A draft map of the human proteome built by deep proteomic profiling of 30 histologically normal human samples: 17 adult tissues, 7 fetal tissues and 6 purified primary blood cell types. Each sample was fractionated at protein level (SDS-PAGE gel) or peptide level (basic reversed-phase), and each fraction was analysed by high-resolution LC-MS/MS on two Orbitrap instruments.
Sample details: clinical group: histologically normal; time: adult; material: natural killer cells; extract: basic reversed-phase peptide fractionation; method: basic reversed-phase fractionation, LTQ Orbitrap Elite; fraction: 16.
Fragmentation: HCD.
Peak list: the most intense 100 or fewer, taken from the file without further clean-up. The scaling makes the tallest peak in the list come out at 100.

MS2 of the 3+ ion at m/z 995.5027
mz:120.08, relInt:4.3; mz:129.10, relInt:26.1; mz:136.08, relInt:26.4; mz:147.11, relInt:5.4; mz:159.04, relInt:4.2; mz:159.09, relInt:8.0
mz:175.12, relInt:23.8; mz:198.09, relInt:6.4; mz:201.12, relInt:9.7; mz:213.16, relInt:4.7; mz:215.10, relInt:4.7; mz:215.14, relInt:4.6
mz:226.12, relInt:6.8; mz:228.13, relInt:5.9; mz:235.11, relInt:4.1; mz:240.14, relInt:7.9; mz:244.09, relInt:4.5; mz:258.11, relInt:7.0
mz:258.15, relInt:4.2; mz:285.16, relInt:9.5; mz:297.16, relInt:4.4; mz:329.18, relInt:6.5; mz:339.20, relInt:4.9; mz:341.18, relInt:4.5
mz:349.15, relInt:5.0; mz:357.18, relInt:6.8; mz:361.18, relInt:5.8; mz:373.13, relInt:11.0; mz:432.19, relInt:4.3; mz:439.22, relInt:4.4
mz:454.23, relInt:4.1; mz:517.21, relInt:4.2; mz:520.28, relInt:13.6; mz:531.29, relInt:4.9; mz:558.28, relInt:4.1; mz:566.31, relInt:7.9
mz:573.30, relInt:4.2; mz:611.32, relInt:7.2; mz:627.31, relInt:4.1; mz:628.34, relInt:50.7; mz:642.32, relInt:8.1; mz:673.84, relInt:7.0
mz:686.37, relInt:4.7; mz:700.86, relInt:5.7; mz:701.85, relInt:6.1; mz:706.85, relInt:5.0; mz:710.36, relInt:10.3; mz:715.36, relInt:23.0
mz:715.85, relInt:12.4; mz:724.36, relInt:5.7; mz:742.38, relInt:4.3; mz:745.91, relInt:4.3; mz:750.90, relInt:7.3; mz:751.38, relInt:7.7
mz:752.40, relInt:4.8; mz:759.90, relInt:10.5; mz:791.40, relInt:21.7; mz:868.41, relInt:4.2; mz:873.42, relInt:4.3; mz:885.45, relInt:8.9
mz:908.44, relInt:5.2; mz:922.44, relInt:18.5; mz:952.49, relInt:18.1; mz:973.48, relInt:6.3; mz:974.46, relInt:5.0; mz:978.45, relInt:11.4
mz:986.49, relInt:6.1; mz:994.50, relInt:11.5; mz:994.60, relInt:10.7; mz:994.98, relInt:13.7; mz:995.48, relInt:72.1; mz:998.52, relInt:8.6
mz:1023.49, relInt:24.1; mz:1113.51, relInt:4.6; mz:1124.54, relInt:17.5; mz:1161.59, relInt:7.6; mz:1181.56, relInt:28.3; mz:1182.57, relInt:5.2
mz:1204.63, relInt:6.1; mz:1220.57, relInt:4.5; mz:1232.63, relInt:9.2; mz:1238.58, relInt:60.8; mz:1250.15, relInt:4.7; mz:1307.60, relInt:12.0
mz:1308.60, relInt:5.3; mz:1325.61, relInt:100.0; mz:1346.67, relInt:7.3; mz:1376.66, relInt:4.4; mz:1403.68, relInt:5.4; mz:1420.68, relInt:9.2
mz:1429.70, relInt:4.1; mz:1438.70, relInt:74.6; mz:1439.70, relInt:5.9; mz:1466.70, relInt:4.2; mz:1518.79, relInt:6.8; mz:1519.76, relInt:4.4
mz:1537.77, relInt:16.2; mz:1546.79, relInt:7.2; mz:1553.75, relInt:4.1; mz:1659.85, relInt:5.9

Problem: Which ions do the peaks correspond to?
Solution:
* 136.08 = imm Y
* 159.04 = b1
* 175.12 = y1
* 201.12 = int TV
* 213.16 = int VL
* 215.10 = int VD
* 235.11 = int YA
* 240.14 = int LSG-H2O
* 258.11 = b2
* 258.15 = int LSG
* 339.20 = int PGIA
* 349.15 = int YAN
* 357.18 = int GIAD
* 361.18 = y3
* 373.13 = b3
* 454.23 = int PGIAD
* 520.28 = int KDLY
* 531.29 = y5
* 611.32 = y6-NH3
* 628.34 = y6
* 642.32 = b5
* 673.84 = b11^2+
* 715.36 = b12-H2O^2+
* 724.36 = b12^2+
* 791.40 = y7
* 868.41 = b7-NH3
* 885.45 = b7
* 922.44 = y8
* 998.52 = b8
* 1023.49 = y9
* 1124.54 = y10
* 1161.59 = b9
* 1181.56 = y11
* 1204.63 = a10
* 1220.57 = y12-H2O
* 1232.63 = b10
* 1238.58 = y12
* 1250.15 = y23^2+
* 1307.60 = y13-H2O
* 1308.60 = y13-H2O isotope
* 1325.61 = y13
* 1346.67 = b11
* 1420.68 = y14-H2O
* 1429.70 = b12-H2O
* 1438.70 = y14
* 1439.70 = y14 isotope
* 1518.79 = a13
* 1519.76 = y15-H2O
* 1537.77 = y15
* 1546.79 = b13
* 1659.85 = b14

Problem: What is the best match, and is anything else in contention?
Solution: [Carbamyl]-DVDIRKDLYANTVLSGGTTMYPGIADR [secure]

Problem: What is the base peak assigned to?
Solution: m/z 1325.61 represents y13, namely the last 13 residues (SGGTTMYPGIADR), charge 1+.